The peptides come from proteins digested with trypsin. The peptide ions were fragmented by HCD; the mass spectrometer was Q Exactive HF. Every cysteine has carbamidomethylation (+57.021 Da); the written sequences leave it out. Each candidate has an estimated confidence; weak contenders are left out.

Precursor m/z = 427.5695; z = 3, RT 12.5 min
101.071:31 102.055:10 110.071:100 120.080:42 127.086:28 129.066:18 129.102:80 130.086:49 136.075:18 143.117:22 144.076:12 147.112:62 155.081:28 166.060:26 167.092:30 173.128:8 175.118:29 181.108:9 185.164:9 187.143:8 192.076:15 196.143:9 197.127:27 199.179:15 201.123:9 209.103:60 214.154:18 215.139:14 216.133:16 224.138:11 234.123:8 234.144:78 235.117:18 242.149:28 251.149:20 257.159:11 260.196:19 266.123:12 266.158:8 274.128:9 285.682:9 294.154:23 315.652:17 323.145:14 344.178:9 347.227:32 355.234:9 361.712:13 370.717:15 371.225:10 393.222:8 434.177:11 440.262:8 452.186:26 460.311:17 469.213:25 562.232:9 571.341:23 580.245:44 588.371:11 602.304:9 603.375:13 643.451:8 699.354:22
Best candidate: AHGGEQIQIISK - 0.99
Mods: none; Precursor mass error: -1.4 ppm; Intensity explained: 55%; Backbone bonds with an ion: 10 of 11; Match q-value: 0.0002; Order not shown by the fragments: A1-H2
Fragment ions: imm(Q) 101.07; imm(E) 102.06; imm(H) 110.07; y1-H2O+ 129.10; y1-NH3+ 130.09; y1+ 147.11; int IS-CO 173.13; a2+ 181.11; int IS 201.12; b2+ 209.10; int QI-CO 214.15; y2-H2O+ 216.13; y2+ 234.14; int QI 242.15; b3+ 266.12; y5-H2O++ 285.68; b4+ 323.15; y3+ 347.23; int IQI 355.23; b5-H2O+ 434.18; b5+ 452.19; y4+ 460.31; b6-H2O+ 562.23; y5-NH3+ 571.34; b6+ 580.25; y5+ 588.37